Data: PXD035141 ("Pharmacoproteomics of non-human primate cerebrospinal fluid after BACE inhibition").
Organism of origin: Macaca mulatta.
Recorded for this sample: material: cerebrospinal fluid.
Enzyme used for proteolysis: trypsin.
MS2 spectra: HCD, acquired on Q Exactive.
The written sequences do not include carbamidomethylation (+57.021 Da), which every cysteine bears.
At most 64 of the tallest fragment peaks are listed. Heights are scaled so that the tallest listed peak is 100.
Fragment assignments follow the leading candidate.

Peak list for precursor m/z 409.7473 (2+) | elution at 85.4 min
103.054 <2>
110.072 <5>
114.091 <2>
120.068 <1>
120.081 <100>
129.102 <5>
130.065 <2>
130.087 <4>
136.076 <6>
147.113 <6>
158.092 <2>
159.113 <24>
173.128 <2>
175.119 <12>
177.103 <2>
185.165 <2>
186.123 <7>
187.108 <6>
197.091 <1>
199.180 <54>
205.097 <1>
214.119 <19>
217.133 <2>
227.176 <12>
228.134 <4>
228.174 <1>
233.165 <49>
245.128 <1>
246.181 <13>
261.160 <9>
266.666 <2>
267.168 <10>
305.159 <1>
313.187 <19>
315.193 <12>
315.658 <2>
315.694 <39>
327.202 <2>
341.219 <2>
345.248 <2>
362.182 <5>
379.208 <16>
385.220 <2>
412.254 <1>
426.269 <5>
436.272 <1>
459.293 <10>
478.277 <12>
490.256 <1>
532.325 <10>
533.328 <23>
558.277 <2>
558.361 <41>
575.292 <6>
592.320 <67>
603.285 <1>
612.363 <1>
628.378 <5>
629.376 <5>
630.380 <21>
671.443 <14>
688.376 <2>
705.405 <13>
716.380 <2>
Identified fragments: 175.119 y1 +R; 379.208 y3 +GF; 478.277 y4 +V; 592.320 y5 +N; 705.405 y6 +L; 227.176 b2 +LL; 341.219 b3 +N; 158.092 y1-17; 305.159 y2-17; 362.182 y3-17; 575.292 y5-17; 688.376 y6-17; 199.180 a2; 177.103 int GF-28; 186.123 int NV-28; 205.097 int GF; 214.119 int NV; 228.134 int LN; 327.202 int LNV; 120.081 immonium F
Best match: LLNVGFR
Match confidence: 99%
Molecular formula: C38H63N11O9 | Calculated monoisotopic mass: 817.4810 Da | Bonds covered: 5 of 6 | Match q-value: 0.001 | Order not shown by the fragments: G5-F6